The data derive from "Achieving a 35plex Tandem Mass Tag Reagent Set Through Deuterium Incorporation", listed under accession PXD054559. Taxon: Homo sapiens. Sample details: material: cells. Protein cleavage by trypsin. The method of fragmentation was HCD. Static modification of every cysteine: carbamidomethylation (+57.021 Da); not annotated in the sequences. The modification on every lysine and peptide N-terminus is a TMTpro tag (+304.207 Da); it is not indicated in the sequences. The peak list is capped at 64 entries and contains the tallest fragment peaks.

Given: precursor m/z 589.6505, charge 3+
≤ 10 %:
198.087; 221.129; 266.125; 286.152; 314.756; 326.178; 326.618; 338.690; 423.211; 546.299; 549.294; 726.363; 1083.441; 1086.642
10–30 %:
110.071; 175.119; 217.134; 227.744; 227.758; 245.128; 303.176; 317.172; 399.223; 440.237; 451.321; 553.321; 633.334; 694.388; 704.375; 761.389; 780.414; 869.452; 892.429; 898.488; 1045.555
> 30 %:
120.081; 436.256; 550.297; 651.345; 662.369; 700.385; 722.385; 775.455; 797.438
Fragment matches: 120.081 is Imm-F; 797.438 is y6; 722.385 is b4; 651.345 is b3; 550.297 is b2; 700.385 is y5; 436.256 is b1; 633.334 is b3-18; 175.119 is y1; 553.321 is y4; 869.452 is b5; 898.488 is y7; 399.223 is y6(2+); 303.176 is y2; 1045.555 is y8; 440.237 is y3; 110.071 is Imm-H; 694.388 is a4; 217.134 is int PF-28; 780.414 is y6-17; 704.375 is b4-18; 245.128 is int PF; 423.211 is y3-17; 266.125 is int HQ; 286.152 is y2-17
Putative peptide: MNTAFTPFLHQR
Estimated confidence: 99%
Modifications: only the fixed ones | Elemental formula: C74[13C]7H124N20[15N]2O20S | Error: +2.2 ppm | Backbone bonds with an ion: 11 of 11 | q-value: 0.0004 | Protein match: Folliculin (FLCN, Q8NFG4) | Protein's organism: Homo sapiens | Precursor neutral mass: 1765.930 Da | Residues whose order the peaks leave open: none